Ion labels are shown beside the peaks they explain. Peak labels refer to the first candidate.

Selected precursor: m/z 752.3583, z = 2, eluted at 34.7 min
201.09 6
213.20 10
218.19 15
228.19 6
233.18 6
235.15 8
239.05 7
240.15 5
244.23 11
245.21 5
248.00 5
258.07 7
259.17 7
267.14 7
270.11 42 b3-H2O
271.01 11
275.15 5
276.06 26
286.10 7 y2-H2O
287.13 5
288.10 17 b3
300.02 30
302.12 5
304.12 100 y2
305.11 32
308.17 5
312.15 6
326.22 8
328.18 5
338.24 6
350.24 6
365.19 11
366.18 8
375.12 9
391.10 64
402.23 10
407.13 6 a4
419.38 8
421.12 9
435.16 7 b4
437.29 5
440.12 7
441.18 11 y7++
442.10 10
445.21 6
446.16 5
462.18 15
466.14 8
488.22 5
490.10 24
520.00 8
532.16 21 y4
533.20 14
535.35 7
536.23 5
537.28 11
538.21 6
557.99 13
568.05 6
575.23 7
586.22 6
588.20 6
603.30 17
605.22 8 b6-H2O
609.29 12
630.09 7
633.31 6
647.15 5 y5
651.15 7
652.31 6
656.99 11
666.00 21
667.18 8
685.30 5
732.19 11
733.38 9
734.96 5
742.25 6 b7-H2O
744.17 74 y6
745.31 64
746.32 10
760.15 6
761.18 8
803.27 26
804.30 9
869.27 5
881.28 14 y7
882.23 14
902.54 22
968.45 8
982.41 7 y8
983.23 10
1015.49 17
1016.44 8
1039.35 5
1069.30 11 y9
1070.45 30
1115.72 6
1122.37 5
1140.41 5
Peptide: SSLFSTHPDLDER, 0.98
Modified residues: none
Chemical formula: C64H98N18O24
Precursor error: +1.3 ppm
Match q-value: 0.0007
From protein: Protease HtpX homolog (htpX, O31657)

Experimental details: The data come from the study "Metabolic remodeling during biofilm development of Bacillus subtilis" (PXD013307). The material is from Bacillus subtilis subsp. subtilis NCIB 3610 = ATCC 6051 = DSM 10. Recorded for this sample: strain: NCIB 3610; material: pellicle biofilm cells; time: 32 h. Protein cleavage by trypsin. The data were collected using HCD fragmentation. Fragment masses are of low resolution, good to about 0.5 m/z.